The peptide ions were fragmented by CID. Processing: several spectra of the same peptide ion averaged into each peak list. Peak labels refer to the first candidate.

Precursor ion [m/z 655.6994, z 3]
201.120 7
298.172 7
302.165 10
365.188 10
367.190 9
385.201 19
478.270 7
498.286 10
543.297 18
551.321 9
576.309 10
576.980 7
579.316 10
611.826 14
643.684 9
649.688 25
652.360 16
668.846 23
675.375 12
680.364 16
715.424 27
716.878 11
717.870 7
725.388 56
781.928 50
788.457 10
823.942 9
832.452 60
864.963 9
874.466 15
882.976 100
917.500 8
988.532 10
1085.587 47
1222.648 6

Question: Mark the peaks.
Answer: {"576.309": "y5", "675.375": "y6 +V", "788.457": "y7 +I", "917.500": "y8 +E", "988.532": "y9 +A", "1085.587": "y10 +P", "543.297": "y10^2", "1222.648": "y11 +H", "611.826": "y11^2", "668.846": "y12^2 +N", "725.388": "y13^2 +I", "781.928": "y14^2 +I", "832.452": "y15^2 +T", "882.976": "y16^2 +T", "201.120": "b2 +SL", "302.165": "b3 +T", "874.466": "b16^2", "716.878": "y13-NH3^2", "823.942": "y15-NH3^2", "385.201": "b4-H2O", "498.286": "b5-H2O", "649.688": "parent-H2O^3", "365.188": "internal INH", "478.270": "internal IINH"}

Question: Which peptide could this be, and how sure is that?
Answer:
1. SLTTIINHPAEIVNMLAK | 0.99

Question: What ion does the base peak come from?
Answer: The ion y16^2 gives the peak at m/z 882.976; it corresponds to the last 16 residues (TTIINHPAEIVNMLAK), charge 2+.

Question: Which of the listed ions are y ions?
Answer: y5, y6, y7, y8, y9, y10, y11, y12, y13, y14, y15 and y16.

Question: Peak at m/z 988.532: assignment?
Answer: The m/z 988.532 peak is y9, meaning the last 9 residues (AEIVNMLAK), charge 1+.